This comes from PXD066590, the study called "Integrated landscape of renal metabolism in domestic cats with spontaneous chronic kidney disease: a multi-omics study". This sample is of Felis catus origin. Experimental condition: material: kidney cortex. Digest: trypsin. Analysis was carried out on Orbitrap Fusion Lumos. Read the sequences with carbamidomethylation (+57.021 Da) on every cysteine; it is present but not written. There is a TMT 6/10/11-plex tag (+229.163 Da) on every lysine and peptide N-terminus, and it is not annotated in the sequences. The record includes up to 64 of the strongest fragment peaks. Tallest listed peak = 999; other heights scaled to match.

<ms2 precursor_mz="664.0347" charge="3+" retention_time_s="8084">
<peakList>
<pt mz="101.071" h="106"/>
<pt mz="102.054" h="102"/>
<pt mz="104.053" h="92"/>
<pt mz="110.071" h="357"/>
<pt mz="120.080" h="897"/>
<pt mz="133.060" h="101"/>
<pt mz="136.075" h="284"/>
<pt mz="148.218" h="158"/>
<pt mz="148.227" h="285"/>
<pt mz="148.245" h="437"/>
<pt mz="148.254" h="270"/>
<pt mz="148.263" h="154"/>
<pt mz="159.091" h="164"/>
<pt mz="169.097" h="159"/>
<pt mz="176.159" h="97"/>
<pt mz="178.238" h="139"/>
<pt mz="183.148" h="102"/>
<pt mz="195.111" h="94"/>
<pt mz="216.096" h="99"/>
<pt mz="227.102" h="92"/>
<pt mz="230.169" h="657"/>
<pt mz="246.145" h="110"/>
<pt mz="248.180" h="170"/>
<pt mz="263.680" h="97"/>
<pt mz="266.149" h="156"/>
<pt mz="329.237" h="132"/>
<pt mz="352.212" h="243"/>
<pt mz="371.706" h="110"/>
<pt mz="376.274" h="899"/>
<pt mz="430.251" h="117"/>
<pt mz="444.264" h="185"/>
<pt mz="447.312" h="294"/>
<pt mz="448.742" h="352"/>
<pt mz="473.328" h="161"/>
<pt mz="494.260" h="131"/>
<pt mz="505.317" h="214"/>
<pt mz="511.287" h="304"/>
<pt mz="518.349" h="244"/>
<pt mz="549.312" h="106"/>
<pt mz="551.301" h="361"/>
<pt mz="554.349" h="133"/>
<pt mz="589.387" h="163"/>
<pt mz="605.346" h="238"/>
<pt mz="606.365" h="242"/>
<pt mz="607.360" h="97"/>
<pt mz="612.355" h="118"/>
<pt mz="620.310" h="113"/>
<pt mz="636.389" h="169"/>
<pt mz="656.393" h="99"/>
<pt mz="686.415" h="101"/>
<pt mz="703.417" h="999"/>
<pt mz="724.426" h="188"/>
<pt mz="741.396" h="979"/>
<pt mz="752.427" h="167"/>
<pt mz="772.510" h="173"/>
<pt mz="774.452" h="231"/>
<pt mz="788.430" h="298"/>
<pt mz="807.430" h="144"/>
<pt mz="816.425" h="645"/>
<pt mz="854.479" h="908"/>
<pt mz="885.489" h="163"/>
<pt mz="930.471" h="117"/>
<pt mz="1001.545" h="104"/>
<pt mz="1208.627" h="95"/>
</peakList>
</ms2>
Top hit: VDPAELFSQAPTEK - 99%
Modified residues: only the fixed ones
Explained intensity: 45%
Backbone bonds with an ion: 11 of 13
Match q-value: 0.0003
From protein: DNA topoisomerase (TOP3B, A0ABI8A8X3)
Residues: 76-89
Neutral mass: 1989.082 Da
Order not fixed by the main ion series: P3-A4, S8-Q9
Peaks accounted for:
101.071	immonium Q
102.054	immonium E
120.080	immonium F
230.169	cleaved tag
329.237	b1
352.212	y4(2+)
376.274	y1
444.264	b2
505.317	y2
606.365	y3
612.355	b4
703.417	y4
741.396	b5
774.452	y5
854.479	b6
885.489	y6-17
1001.545	b7